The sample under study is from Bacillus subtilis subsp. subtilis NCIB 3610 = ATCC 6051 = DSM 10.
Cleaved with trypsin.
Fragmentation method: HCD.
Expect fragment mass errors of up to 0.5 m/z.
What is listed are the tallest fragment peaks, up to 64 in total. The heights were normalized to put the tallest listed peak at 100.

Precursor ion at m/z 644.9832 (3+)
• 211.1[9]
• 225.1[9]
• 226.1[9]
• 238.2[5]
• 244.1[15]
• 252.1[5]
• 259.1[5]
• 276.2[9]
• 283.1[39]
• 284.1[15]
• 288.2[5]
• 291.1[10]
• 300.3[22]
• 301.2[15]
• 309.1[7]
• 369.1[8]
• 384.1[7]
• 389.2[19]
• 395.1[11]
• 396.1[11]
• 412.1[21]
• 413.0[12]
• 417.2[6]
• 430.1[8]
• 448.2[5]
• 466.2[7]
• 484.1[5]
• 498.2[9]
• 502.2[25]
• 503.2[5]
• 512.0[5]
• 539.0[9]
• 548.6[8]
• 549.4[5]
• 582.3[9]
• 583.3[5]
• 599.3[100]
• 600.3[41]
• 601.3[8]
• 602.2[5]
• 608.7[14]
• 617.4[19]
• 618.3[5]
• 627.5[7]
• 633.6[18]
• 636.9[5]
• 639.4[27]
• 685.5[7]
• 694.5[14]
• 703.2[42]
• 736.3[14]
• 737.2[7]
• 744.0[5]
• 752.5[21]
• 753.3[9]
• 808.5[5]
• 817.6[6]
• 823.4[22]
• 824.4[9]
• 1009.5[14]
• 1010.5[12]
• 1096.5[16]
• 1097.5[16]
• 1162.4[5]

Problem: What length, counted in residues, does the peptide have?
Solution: It has 17 residues.

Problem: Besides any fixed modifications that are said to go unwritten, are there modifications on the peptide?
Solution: Negative.

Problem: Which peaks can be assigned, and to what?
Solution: {"276.2": "y2 +TR", "389.2": "y3 +L", "502.2": "y4 +L", "599.3": "y5 +P", "300.3": "y5++", "736.3": "y6 +H", "823.4": "y7 +S", "1009.5": "y8 +W", "1096.5": "y9 +S", "617.4": "y10++ +H", "703.2": "y12++ +GN", "752.5": "y13++ +V", "430.1": "b4", "259.1": "y2-NH3", "582.3": "y5-NH3", "283.1": "b3-H2O", "503.2": "y4 isotope", "600.3": "y5 isotope", "737.2": "y6 isotope", "824.4": "y7 isotope"}

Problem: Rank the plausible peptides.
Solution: EGNEVGNHSWSHPLLTR
Confidence: very high